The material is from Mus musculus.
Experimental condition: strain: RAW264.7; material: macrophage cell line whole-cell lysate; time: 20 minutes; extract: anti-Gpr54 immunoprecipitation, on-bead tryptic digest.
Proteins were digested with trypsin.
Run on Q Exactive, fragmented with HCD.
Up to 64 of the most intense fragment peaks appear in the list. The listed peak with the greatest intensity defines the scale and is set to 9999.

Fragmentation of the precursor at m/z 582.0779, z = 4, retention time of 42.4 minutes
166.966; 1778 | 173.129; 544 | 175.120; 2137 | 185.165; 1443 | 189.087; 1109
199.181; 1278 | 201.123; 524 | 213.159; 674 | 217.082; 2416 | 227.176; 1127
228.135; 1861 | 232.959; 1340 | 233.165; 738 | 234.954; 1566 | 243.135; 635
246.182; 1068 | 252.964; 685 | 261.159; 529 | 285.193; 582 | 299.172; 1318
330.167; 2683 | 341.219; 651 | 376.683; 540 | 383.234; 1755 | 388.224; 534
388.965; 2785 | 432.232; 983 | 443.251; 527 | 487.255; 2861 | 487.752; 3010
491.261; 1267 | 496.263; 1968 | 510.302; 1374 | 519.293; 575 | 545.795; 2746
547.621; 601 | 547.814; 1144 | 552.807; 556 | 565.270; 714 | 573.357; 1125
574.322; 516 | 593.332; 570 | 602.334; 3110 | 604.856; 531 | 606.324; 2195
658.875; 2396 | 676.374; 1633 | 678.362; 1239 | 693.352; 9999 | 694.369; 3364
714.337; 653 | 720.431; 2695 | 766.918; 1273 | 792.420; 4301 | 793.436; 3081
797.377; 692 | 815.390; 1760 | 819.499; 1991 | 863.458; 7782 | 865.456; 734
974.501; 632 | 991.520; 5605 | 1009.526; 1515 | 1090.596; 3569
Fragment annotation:
  175.12 y1
  519.29 y4
  606.32 y5
  693.35 y6
  792.42 y7
  863.46 y8
  432.23 y8^2
  991.52 y9
  496.26 y9^2
  1090.60 y10
  545.80 y10^2
  602.33 y11^2
  658.88 y12^2
  766.92 y14^2
  285.19 b2
  510.30 b5
  1009.53 b10
  974.50 y9-NH3
  487.26 y9-H2O^2
  487.75 y9-NH3^2
  593.33 y11-H2O^2
  676.37 b7-H2O
  388.22 b8-H2O^2
  552.81 b11-H2O^2
  185.17 int. IV-CO
  189.09 int. SE-CO
  199.18 int. LI-CO
  213.16 int. IV
  217.08 int. SE
  227.18 int. LI
  228.14 int. VQ
  243.14 int. EL
  299.17 int. VQA
  330.17 int. SEL
  341.22 int. IVQ
  443.25 int. SELI
Call: KK(fo)PAGPSVSELIVQAVSSSKER, 0.40 or (fo)-KKPAGPSVSELIVQAVSSSKER, 0.25 or K(fo)KPAGPSVSELIVQAVSSSKER, 0.20
From protein: Histone H1.1 (H1-1, P43275) | Position in protein: 35-56 | Measured neutral mass: 2324.282 Da